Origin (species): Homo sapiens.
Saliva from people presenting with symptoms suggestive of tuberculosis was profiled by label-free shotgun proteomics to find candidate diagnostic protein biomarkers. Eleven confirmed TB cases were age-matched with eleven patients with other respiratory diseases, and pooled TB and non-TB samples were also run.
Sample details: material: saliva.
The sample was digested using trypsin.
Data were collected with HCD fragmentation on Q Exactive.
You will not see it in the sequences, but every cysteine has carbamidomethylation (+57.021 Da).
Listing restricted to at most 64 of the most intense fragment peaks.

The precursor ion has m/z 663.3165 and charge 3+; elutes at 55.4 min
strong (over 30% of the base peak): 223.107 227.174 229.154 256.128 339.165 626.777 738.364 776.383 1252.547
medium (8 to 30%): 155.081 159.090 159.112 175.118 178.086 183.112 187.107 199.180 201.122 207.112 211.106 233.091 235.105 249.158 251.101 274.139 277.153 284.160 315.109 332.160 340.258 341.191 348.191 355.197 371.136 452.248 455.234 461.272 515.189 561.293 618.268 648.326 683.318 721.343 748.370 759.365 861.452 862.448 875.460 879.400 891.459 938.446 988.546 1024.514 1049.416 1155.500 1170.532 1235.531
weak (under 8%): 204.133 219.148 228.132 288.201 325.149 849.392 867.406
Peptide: YSVSSVLPGCAEPWNHGK [0.99]
Mods: only the fixed ones | Elemental formula: C88H130N24O27S | Explained intensity: 46% | Bond coverage: 10 of 17 | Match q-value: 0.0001 | Neutral mass: 1986.928 Da | Residues the ladder does not order: Y1-S2, V3-V6, G9-C10, P13-W14, G17-K18
Peaks accounted for: 155.081: internal PG, 159.090: W immonium, 187.107: y2-17, 204.133: y2, 223.107: a2, 233.091: b2-18, 251.101: b2, 256.128: internal SVS-18, 274.139: internal SVS, 315.109: internal PGC, 332.160: b3-18, 341.191: y3, 455.234: y4, 515.189: internal PGCAE, 618.268: y11-17^2, 626.777: y11^2, 683.318: y12^2, 721.343: y6-17, 738.364: y6, 849.392: y7-18, 867.406: y7, 938.446: y8, 1155.500: y10, 1235.531: y11-17, 1252.547: y11